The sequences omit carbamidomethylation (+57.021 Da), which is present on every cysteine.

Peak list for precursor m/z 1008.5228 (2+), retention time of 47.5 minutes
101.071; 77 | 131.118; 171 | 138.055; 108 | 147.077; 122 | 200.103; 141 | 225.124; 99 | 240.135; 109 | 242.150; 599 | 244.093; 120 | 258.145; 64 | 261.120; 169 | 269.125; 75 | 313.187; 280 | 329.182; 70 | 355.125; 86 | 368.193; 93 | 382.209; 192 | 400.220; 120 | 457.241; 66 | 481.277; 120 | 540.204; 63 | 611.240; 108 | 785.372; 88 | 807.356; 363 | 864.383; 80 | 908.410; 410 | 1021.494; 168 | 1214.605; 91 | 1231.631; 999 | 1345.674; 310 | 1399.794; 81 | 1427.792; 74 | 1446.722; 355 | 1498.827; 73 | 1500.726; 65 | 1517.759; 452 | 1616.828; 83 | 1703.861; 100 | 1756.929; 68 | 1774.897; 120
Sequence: IQASVATNPIITPVAQENQ, carrying a sodium ion in place of a proton (+21.982 Da) at an undetermined site
P(correct): 0.90
From protein: Apolipoprotein E (Apoe, P08226); Residues: 293-311; Protein's organism: Mus musculus
Identified fragments: immonium Q (101.071) | y(1) (147.077) | int(QA) (200.103) | b(2)-NH3 (225.124) | int(ASV-H2O) (240.135) | b(2) (242.150) | y(2)-NH3 (244.093) | int(ASV) (258.145) | y(2) (261.120) | b(3) (313.187) | int(ASVA) (329.182) | b(4)-H2O (382.209) | b(4) (400.220) | b(5)-H2O (481.277) | y(4) (540.204) | y(5) (611.240) | y(7) (807.356) | y(8) (908.410) | y(9) (1021.494) | y(11)-NH3 (1214.605) | y(11) (1231.631) | y(12) (1345.674) | y(13) (1446.722) | y(14)-NH3 (1500.726) | y(14) (1517.759) | y(15) (1616.828) | y(16) (1703.861) | y(17) (1774.897)

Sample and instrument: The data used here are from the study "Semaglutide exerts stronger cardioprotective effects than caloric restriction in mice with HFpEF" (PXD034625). The origin of the sample is Mus musculus. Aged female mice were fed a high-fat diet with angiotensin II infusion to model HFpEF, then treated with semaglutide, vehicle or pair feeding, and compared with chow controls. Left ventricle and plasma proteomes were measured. Sample details: material: blood plasma. Digestion protease: trypsin. The method of fragmentation was HCD.